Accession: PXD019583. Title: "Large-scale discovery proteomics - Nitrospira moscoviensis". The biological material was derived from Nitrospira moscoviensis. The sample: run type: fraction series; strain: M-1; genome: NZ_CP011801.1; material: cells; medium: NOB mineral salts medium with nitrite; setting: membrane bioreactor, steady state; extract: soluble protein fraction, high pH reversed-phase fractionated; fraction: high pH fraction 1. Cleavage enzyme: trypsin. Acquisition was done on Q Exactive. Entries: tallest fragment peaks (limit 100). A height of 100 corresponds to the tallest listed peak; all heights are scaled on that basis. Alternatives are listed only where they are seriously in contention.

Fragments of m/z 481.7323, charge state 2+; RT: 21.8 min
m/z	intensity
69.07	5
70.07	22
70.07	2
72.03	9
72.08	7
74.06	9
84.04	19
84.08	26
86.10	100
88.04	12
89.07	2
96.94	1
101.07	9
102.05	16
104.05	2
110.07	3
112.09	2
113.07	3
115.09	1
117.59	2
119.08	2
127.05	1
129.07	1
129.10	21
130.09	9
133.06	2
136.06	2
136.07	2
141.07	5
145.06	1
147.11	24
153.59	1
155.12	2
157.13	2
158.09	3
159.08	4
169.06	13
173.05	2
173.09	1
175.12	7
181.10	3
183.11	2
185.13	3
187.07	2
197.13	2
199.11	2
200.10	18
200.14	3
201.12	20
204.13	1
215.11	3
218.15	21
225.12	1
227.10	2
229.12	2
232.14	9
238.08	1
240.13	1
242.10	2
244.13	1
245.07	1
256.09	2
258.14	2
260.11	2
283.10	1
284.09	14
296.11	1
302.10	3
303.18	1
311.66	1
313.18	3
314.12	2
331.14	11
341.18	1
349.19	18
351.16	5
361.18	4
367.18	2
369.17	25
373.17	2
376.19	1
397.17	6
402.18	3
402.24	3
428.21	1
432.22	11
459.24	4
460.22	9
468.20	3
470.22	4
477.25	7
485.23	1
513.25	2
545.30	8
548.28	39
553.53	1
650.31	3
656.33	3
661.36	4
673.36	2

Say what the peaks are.
147.11 -> y1 +K, 218.15 -> y2 +A, 349.19 -> y3 +M, 477.25 -> y4 +Q, 548.28 -> y5 +A, 661.36 -> y6 +I, 187.07 -> b2 +EG, 302.10 -> b3 +D, 129.10 -> y1-H2O, 130.09 -> y1-NH3, 200.14 -> y2-H2O, 201.12 -> y2-NH3, 459.24 -> y4-H2O, 460.22 -> y4-NH3, 169.06 -> b2-H2O, 284.09 -> b3-H2O, 397.17 -> b4-H2O, 468.20 -> b5-H2O, 102.05 -> a1, 159.08 -> a2, 145.06 -> GD-CO internal, 157.13 -> IA-CO internal, 173.05 -> GD internal, 185.13 -> IA internal, 200.10 -> AQ internal, 229.12 -> DI internal, 260.11 -> QM internal, 313.18 -> IAQ internal, 331.14 -> AQM internal, 402.18 -> AQMA internal, 428.21 -> DIAQ internal, 84.04 -> immonium E-H2O, 84.08 -> immonium K-NH3, 86.10 -> immonium L/I, 88.04 -> immonium D, 101.07 -> immonium Q, 104.05 -> immonium M

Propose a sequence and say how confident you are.
#1 EGDIAQMAK, firm
Probably co-isolated: KDEPPTTQIAEGR, charge 3, m/z 481.25; its peaks: 175.12 -> y1, 232.14 -> y2, 244.13 -> b2, 361.18 -> y3, 373.17 -> b3, 432.22 -> y4, 470.22 -> b4, 545.30 -> y5, 673.36 -> y6